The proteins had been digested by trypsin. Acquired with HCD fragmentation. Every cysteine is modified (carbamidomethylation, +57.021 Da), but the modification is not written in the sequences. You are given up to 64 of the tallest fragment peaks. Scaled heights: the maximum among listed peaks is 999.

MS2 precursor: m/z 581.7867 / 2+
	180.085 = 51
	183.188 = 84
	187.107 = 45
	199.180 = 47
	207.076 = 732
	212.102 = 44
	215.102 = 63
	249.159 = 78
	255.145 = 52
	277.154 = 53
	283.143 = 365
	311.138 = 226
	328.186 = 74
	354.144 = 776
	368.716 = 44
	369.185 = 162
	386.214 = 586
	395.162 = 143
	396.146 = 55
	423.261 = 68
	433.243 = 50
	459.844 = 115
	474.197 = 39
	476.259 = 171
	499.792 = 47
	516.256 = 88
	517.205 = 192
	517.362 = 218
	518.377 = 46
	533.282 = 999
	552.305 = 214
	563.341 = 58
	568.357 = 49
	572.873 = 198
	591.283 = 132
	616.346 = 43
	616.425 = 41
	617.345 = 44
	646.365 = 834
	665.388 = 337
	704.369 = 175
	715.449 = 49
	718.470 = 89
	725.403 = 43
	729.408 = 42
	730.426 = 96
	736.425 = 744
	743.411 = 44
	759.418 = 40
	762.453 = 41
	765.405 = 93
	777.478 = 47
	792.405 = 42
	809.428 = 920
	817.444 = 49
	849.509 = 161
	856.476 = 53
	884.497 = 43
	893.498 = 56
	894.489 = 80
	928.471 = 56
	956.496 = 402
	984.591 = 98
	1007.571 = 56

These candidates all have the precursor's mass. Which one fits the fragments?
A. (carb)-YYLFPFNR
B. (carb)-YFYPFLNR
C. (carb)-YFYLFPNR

C, sequence (carb)-YFYLFPNR. Tally of matched b and y ions: 3 for A, 6 for B and 8 for C.

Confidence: 0.99
Ion assignments:
207.076,b1
212.102,PN internal
249.159,YL-CO internal
277.154,YL internal
283.143,FY-CO internal
311.138,FY internal
354.144,b2
369.185,y3-NH3
386.214,y3
516.256,y4-NH3
517.205,b3
533.282,y4
646.365,y5
792.405,y6-NH3
809.428,y6
956.496,y7